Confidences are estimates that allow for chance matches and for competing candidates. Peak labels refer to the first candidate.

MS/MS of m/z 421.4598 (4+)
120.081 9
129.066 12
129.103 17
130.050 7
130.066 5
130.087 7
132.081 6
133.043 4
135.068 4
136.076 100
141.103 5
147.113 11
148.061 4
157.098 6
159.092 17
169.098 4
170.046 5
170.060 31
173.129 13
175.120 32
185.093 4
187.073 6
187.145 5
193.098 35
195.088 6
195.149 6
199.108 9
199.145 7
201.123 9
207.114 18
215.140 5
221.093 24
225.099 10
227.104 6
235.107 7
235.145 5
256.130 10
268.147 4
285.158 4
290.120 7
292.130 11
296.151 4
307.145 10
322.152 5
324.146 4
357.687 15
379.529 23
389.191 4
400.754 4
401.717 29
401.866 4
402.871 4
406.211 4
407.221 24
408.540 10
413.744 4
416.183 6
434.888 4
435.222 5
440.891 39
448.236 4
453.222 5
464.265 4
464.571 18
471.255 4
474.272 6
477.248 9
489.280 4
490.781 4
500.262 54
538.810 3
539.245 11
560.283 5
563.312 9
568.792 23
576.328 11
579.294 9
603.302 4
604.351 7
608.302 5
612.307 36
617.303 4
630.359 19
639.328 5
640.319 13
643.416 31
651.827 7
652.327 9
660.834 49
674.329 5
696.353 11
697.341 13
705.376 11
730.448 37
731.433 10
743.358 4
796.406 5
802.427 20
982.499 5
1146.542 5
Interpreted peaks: 175.120 is y1 +R, 357.687 is y7^2, 407.221 is y8^2 +V, 500.262 is y9^2 +W, 568.792 is y10^2 +H, 379.529 is y10^3, 612.307 is y11^2 +S, 408.540 is y11^3, 660.834 is y12^2 +P, 440.891 is y12^3, 696.353 is y13^2 +A, 464.571 is y13^3, 129.066 is b2 +AG, 292.130 is b3 +Y, 697.341 is b14^2, 640.319 is y6-17, 796.406 is y8-17, 603.302 is y11-18^2, 651.827 is y12-18^2, 652.327 is y12-17^2, 129.103 is int VG-28, 141.103 is int AP-28, 157.098 is int VG, 169.098 is int AP, 185.093 is int PS, 193.098 is int GY-28, 207.114 is int YA-28, 221.093 is int GY, 225.099 is int SH, 235.107 is int YA, 256.130 is int APS, 296.151 is int HW-28, 322.152 is int PSH, 324.146 is int HW, 136.076 is Y immonium, 159.092 is W immonium
Sequence: AGYAPSHWVGPGRGDR (prob. 99%)
Molecular formula: C74H107N25O21
Monoisotopic mass: 1681.8073 Da
Error: +1.6 ppm
Bonds covered: 10 of 15
Measured neutral mass: 1681.810 Da

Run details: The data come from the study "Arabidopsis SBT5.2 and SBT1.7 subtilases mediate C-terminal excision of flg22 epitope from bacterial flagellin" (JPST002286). Protease: trypsin. Acquired on Q Exactive with HCD.